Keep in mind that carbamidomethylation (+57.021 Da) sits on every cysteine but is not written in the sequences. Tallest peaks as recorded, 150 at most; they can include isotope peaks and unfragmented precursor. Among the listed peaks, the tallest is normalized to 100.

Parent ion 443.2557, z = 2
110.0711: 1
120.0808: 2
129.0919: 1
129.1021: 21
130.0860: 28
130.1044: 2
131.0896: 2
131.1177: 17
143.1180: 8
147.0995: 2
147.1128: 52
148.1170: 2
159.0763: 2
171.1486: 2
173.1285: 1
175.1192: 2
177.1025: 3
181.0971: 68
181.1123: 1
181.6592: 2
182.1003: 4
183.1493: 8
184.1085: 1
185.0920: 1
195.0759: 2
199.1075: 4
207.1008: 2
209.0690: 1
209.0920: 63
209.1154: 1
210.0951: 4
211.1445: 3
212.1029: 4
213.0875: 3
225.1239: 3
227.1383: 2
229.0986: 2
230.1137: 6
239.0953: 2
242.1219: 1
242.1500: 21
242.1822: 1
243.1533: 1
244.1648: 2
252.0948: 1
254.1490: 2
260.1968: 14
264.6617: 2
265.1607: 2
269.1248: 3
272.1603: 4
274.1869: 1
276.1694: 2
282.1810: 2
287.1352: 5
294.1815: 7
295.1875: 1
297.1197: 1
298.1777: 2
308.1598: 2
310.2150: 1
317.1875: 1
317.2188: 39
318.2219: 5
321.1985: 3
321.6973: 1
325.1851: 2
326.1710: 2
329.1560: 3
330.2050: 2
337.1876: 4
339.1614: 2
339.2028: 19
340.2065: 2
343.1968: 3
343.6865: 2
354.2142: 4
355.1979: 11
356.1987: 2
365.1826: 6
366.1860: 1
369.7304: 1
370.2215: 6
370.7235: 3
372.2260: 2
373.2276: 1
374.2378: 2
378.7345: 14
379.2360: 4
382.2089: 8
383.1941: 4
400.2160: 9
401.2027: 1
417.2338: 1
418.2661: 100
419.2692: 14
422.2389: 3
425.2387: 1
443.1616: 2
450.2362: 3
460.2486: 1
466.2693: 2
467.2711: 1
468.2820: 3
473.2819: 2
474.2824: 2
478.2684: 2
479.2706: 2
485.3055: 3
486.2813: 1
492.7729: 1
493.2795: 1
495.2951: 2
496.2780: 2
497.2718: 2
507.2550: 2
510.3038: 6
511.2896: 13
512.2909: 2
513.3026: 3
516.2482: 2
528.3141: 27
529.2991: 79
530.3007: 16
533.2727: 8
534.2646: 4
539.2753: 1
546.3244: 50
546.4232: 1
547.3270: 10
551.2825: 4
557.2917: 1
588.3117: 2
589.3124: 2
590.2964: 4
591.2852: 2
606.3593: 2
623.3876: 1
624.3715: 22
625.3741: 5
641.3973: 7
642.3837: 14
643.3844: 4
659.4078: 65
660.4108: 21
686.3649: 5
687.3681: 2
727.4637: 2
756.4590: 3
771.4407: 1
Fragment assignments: y1 +K (147.11); y2 +I (260.20); y3 +G (317.22); y4 +T (418.27); y5 +Q (546.32); y6 +L (659.41); y6(2+) (330.21); y7 +P (756.46); y7(2+) (378.73); y1-18 (129.10); y1-17 (130.09); y5-18 (528.31); y5-17 (529.30); y5-18(2+) (264.66); y6-18 (641.40); y6-17 (642.38); y6-18(2+) (321.20); y7-18(2+) (369.73); y7-17(2+) (370.22); b2-18 (209.09); b4-18 (450.24); b5-18 (551.28); a2 (199.11); internal TG (159.08); internal PL-28 (183.15); internal PL (211.14); internal QT-18 (212.10); internal QT (230.11); internal LQ (242.15); internal TGI-18 (254.15); internal QTG-18 (269.12); internal TGI (272.16); internal QTG (287.14); internal LQT-18 (325.19); internal PLQ (339.20); internal LQT (343.20); internal LQTG (400.22); internal PLQTG (497.27); y1-18 iso1 (130.10); y1-17 iso1 (131.09); y1 iso1 (148.12); b2-18 iso1 (210.10); internal LQ iso1 (243.15); y3 iso1 (318.22); y6-18(2+) iso1 (321.70); internal PLQ iso1 (340.21); y7-17(2+) iso1 (370.72); y7(2+) iso1 (379.24); y4 iso1 (419.27); y5-17 iso1 (530.30); y5 iso1 (547.33); y6-17 iso1 (643.38); y6 iso1 (660.41)
Candidate: EPLQTGIK, probability 99%
Elemental formula: C39H68N10O13 | Calculated monoisotopic mass: 884.4967 Da | Explained intensity: 70% | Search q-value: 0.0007 | Species: Mycobacterium tuberculosis | Precursor neutral mass: 884.497 Da | Order taken from the database: none

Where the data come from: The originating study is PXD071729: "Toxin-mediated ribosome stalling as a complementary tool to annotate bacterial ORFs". Organism: Mycobacterium tuberculosis H37Rv. The protein sample was treated with trypsin for digestion. Acquisition instrument: Orbitrap Eclipse.